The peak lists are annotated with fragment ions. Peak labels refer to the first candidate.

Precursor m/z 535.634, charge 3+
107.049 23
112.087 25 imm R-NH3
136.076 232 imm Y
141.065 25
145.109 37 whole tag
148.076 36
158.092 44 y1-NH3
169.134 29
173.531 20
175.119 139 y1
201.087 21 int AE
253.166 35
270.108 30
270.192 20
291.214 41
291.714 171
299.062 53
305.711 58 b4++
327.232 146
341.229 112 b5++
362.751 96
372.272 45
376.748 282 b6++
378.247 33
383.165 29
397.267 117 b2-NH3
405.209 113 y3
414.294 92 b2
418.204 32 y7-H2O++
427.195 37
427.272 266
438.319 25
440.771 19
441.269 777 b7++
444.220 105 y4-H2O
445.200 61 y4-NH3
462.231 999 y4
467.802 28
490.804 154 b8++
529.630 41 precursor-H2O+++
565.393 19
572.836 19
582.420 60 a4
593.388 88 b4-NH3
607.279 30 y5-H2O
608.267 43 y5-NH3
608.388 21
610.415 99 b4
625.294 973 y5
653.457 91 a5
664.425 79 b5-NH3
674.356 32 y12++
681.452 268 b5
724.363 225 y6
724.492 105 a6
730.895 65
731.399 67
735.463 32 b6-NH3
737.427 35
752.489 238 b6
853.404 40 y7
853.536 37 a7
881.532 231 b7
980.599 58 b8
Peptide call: (+144.10)-LRPVAAEVYGTER
Certainty: 99%
PTMs: an iTRAQ 4-plex tag on the N-terminus
Monoisotopic mass: 1603.8804 Da
Bond coverage: 10 of 12
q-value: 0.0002
From protein: Lactotransferrin (LTF, P02788)
Protein's organism: Homo sapiens
Residues the ladder does not order: P3-V4, T11-E12

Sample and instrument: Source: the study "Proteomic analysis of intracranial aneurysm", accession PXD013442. The material is from Homo sapiens. The sample: material: brain vessel tissue; groups in itraq mix: control and three intracranial aneurysm subgroups (pooled). Digested with trypsin. Instrument = LTQ Orbitrap; fragmentation = HCD.